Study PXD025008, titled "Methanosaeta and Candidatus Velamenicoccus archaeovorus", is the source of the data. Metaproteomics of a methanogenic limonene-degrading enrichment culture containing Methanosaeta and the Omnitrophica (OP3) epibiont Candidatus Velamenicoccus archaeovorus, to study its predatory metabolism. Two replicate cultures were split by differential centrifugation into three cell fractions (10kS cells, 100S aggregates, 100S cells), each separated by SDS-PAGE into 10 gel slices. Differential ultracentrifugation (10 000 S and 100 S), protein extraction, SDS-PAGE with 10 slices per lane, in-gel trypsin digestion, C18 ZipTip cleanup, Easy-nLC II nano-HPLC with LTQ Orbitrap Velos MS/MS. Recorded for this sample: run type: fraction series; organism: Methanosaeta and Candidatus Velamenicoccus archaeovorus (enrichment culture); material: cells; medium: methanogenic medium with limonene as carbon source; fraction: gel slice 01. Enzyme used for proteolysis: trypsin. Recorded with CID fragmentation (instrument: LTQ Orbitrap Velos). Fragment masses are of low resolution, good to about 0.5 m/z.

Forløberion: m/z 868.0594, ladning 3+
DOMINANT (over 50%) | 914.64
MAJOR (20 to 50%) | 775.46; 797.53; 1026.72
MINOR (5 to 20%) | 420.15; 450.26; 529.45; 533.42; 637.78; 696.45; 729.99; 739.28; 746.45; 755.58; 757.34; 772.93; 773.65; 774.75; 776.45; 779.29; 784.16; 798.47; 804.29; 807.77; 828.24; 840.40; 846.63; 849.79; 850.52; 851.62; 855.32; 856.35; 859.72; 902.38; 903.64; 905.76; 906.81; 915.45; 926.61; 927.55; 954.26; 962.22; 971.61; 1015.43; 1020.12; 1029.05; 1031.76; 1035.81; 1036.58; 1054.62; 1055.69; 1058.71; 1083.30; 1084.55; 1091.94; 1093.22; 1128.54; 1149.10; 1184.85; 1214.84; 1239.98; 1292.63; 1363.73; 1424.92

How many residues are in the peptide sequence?
24 amino acid residues.

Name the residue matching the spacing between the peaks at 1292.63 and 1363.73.
Measured gap 71.10 versus residue mass 71.04: a match to alanine (A).

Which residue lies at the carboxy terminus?
R (arginine).

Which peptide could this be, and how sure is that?
SSATAEDLPDASFAGQQETYLNMR
Certainty: secure
Alternative assignments: -

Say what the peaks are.
914.64: y16²⁺
775.46: b8
1026.72: b20-H2O²⁺
797.53: y6
905.76: y16-H2O²⁺
533.42: y4
1093.22: y19²⁺
926.61: y7
962.22: y17-H2O²⁺
903.64: b18²⁺
1054.62: y8
696.45: y5
1214.84: y22²⁺ or b23²⁺
1128.54: y20²⁺
1035.81: b20²⁺
954.26: b19²⁺
1091.94: b21²⁺
1083.30: b21-H2O²⁺
1058.71: b11
1055.69: y8 iso1
772.93: y13²⁺
927.55: y7 iso1
1149.10: b22²⁺
1292.63: b13
1363.73: b14
776.45: b8 iso1
798.47: y6 iso1

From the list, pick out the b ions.
b8, b11, b13, b14, b18, b19, b20, b21 and b22.

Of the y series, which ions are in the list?
y4, y5, y6, y7, y8, y13, y16, y19 and y20.

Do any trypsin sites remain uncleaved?
Zero missed sites.

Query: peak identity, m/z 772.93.
It is y13²⁺ at m/z 772.93: the last 13 residues (SFAGQQETYLNMR), charge 2+.